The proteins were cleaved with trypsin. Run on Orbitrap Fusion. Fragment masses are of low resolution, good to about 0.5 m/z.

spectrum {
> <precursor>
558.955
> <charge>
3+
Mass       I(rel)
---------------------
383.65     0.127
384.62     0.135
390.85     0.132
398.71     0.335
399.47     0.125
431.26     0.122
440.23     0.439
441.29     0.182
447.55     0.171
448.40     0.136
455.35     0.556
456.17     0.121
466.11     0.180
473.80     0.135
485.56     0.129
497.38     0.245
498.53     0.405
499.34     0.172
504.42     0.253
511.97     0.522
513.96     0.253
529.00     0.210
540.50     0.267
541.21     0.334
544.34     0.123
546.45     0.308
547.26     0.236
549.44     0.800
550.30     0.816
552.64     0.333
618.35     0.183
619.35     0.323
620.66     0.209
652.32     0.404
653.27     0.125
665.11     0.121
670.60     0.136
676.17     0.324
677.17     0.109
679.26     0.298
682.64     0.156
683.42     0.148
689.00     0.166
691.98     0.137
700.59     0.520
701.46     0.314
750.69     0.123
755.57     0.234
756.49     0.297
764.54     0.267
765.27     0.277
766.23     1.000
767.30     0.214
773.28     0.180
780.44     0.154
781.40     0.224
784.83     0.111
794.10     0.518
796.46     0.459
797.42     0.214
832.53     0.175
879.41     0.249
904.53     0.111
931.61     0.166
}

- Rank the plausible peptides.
  TGKPLWIISEDMER (confident, 99%)

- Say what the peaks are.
  550.30: y4; 679.26: y5; 766.23: y6; 879.41: y7; 440.23: y7²⁺; 497.38: b5; 796.46: b7; 398.71: b7²⁺; 455.35: b8²⁺; 767.30: y6 13C; 797.42: b7 13C

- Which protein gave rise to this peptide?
  ATP-dependent Clp protease proteolytic subunit (clpP, A0A097A065), residues 162 to 175; the same sequence is also encoded elsewhere (other genes: 5).

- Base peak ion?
  At m/z 766.23: y6, corresponding to the last 6 residues (SEDMER), charge 1+.

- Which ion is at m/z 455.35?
  The ion b8²⁺ accounts for m/z 455.35: the first 8 residues (TGKPLWII), charge 2+.

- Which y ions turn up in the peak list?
  y4, y5, y6 and y7.